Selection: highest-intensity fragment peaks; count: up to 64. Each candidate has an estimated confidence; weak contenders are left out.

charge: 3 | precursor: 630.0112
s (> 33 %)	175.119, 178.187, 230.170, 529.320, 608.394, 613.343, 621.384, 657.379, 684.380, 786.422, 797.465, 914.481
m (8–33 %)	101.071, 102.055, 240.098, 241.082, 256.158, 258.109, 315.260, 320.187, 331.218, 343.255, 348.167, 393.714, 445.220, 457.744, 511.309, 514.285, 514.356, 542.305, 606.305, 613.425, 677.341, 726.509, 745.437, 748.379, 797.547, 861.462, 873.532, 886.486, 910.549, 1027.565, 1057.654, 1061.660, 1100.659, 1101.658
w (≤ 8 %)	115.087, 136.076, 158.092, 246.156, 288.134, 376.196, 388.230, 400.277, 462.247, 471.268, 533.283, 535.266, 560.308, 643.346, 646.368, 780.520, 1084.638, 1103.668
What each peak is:
914.481 b(6)
684.380 y(8)-CH4SO
657.379 b(4)
175.119 y(1)
797.465 y(9)-CH4SO
613.343 y(7)-CH4SO
230.170 tag ion
786.422 b(5)
529.320 b(3)
748.379 y(8)
331.218 b(1)
542.305 y(6)-CH4SO
677.341 y(7)
861.462 y(9)
1027.565 b(7)
511.309 b(3)-H2O
910.549 y(10)-CH4SO
101.071 Imm-Q
886.486 a(6)
102.055 Imm-E
606.305 y(6)
246.156 y(2)
388.230 y(4)
400.277 a(2)
471.268 y(5)-CH4SO
158.092 y(1)-NH3
535.266 y(5)
Leading candidate: (tmt)-TPTQEQLLAAAM(ox)AAAR
Confidence: firm
Mods: a TMT 6/10/11-plex tag on the N-terminus and oxidation on M12
Theoretical neutral mass: 1887.0087 Da
Precursor error: +1.6 ppm
Matched intensity: 54%
Cleavages seen: 13 of 15
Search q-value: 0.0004
Source protein: Adipocyte enhancer-binding protein 1 (AEBP1, Q8IUX7)
Residues: 778-793
Taxon: Homo sapiens

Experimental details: Sample: Homo sapiens. Peptides were produced with trypsin as the protease. Acquired on Q Exactive with HCD.